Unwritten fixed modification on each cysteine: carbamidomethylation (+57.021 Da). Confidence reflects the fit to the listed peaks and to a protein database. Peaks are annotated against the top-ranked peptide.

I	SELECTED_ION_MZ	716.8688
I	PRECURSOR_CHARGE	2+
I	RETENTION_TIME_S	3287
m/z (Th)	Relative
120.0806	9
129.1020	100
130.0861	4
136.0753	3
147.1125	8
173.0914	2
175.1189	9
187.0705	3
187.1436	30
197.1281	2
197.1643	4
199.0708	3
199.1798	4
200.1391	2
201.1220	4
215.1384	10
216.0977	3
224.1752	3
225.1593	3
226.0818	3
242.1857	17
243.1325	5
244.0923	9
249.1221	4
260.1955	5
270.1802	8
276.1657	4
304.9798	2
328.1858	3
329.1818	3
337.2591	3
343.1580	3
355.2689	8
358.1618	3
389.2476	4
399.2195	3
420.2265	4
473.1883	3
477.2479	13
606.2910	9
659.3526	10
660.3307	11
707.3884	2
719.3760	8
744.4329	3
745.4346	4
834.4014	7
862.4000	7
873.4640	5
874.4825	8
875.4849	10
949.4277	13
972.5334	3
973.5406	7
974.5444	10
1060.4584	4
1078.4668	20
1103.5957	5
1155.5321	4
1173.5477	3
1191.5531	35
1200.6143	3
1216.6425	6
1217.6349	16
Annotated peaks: {"129.1020": "y1-H2O", "130.0861": "y1-NH3", "147.1125": "y1", "224.1752": "b2-H2O", "225.1593": "b2-NH3", "242.1857": "b2", "260.1955": "y2", "337.2591": "b3-H2O", "355.2689": "b3", "358.1618": "int. LED", "420.2265": "y3", "473.1883": "int. LEDD", "477.2479": "y4", "606.2910": "y5", "660.3307": "y11++", "719.3760": "y6", "834.4014": "y7", "949.4277": "y8", "1060.4584": "y9-H2O", "1078.4668": "y9", "1155.5321": "b10-H2O", "1173.5477": "b10", "1191.5531": "y10"}
Best match: LKLEDDIEGCLK
Probability: 0.99
Precursor error: -3.4 ppm; Bond coverage: 11 of 11; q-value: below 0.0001; Species: Mus musculus; Measured neutral mass: 1431.723 Da

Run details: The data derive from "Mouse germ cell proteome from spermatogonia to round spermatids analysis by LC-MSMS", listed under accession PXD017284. Origin (species): Mus musculus. The sample: material: male germ cells; time: round spermatids; fraction: fraction 1. Proteolysis was carried out with trypsin. Spectra were recorded on Q Exactive HF using HCD fragmentation.